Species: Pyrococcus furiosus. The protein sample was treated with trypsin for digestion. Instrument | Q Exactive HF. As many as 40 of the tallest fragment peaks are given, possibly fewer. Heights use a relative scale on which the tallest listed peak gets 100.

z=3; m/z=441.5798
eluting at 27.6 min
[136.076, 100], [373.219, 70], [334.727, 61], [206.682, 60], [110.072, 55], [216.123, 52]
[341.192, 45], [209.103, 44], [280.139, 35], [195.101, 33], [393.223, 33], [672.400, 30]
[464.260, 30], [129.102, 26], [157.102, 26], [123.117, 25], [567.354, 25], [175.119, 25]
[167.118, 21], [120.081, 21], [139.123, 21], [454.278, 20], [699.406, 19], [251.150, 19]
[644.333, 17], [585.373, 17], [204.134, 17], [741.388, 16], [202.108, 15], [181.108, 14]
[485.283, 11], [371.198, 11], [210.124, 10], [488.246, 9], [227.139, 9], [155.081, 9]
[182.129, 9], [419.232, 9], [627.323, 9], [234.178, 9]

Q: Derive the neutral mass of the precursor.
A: 1321.718 Da; that is (m/z − 1.00728) times 3.

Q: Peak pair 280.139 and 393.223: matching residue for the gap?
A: The match is leucine or isoleucine (L/I): gap 113.084, residue mass 113.084.

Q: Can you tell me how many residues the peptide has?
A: 12 residues long.

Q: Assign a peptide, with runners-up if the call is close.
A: AHALAYEILHGK
P(correct): 99%

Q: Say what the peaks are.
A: 110.072: immonium H, 129.102: y1-H2O, 136.076: immonium Y, 181.108: a2, 204.134: y2, 209.103: b2, 280.139: b3, 341.192: y3, 393.223: b4, 454.278: y4, 464.260: b5, 567.354: y5, 627.323: b6

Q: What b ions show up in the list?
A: b2, b3, b4, b5 and b6.

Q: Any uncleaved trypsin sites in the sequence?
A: None present.

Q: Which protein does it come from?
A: Beta-glucosidase (PF0442, E7FI48), residues 189 to 200.